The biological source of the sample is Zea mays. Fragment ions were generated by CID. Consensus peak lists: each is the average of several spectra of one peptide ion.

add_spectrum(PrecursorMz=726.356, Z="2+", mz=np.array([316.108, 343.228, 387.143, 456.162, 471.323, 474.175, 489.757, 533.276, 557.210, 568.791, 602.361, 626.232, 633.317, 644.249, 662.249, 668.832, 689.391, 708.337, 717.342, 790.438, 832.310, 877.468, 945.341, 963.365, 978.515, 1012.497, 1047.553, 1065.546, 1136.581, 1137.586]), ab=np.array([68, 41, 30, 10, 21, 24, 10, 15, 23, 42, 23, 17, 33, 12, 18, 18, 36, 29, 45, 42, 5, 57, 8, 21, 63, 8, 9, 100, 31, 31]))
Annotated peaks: 343.228 -> y3, 471.323 -> y4, 602.361 -> y5, 689.391 -> y6, 790.438 -> y7, 877.468 -> y8, 978.515 -> y9, 489.757 -> y9++, 1065.546 -> y10, 533.276 -> y10++, 1136.581 -> y11, 568.791 -> y11++, 633.317 -> y12++, 668.832 -> y13++, 316.108 -> b3, 387.143 -> b4, 474.175 -> b5, 662.249 -> b7, 456.162 -> b5-H2O, 557.210 -> b6-H2O, 644.249 -> b7-H2O, 832.310 -> b9-H2O, 963.365 -> b10-H2O, 717.342 -> precursor-H2O++, 1137.586 -> y11 13C
Rank 1: DAEASTSTSMKPVK
ID confidence: 99%
Modified residues: none
Monoisotopic mass: 1450.6974 Da
Backbone bonds with an ion: 11 of 13